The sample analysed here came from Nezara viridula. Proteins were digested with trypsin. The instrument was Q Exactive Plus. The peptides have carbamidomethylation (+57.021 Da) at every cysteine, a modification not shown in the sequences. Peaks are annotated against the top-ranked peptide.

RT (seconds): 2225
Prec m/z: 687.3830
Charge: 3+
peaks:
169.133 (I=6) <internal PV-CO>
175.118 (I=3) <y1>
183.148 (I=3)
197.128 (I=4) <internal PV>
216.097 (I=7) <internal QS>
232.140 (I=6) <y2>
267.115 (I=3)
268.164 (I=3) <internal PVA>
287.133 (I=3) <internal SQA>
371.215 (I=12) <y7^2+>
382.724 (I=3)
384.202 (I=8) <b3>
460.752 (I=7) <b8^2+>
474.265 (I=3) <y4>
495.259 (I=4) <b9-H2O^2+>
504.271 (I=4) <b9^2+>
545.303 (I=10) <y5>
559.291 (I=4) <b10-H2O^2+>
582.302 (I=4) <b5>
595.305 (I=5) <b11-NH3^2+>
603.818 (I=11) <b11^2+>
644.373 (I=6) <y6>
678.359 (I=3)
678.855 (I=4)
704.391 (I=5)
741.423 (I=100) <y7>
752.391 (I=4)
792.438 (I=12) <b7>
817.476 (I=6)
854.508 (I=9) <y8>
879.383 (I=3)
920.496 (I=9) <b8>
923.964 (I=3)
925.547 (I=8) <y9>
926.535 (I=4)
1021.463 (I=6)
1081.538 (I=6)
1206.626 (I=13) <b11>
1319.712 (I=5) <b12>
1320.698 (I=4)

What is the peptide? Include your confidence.
FVHPTPIQSQAIPVALEGR
Match confidence: 99%
Not ruled out: none found